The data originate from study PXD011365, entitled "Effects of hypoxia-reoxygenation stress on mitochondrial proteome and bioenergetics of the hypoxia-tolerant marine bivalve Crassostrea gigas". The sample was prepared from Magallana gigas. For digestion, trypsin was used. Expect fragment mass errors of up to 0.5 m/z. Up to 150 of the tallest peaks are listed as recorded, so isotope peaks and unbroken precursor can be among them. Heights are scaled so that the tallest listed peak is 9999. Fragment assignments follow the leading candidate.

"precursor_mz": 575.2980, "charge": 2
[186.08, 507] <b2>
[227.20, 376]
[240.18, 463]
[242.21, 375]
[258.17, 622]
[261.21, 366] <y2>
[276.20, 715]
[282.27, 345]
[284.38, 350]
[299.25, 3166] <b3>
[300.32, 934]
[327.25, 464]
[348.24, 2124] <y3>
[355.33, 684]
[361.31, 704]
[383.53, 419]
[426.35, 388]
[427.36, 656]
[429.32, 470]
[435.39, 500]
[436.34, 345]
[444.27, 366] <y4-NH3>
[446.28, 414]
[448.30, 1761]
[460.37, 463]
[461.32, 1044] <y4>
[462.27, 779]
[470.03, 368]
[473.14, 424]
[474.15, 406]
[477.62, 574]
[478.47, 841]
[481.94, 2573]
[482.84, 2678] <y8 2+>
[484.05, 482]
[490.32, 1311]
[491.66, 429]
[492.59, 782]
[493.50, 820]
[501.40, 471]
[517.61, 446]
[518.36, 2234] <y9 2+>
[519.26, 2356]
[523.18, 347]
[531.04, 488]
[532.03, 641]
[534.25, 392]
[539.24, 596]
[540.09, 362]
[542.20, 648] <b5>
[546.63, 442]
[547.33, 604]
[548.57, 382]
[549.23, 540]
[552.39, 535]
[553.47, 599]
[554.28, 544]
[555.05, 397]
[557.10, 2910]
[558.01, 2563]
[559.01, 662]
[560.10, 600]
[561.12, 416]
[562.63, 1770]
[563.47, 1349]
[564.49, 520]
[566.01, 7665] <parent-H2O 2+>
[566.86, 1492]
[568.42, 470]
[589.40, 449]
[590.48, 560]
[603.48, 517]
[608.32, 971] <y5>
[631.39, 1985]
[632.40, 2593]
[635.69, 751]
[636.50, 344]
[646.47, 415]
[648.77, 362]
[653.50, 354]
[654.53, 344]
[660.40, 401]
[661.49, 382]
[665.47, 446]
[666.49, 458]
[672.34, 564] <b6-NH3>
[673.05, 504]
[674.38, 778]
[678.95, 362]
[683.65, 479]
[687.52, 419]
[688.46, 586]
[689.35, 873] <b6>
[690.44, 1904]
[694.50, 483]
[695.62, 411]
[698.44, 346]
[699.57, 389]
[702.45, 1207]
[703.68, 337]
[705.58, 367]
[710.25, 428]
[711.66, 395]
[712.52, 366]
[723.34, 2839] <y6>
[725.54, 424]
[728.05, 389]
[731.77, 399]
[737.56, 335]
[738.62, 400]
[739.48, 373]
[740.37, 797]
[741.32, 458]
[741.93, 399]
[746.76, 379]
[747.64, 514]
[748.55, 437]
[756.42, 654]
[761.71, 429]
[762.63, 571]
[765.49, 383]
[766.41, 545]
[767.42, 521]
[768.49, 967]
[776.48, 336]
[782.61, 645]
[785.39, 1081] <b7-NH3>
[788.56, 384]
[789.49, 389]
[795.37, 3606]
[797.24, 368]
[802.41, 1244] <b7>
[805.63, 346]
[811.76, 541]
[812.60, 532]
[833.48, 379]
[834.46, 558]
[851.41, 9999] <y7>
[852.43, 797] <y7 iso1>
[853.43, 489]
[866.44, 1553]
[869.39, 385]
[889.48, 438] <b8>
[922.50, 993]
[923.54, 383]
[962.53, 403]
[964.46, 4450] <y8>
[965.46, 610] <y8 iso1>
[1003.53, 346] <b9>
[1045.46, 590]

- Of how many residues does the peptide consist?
  Residue count: 10.

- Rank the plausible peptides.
  NAIQDFLSNK (99%)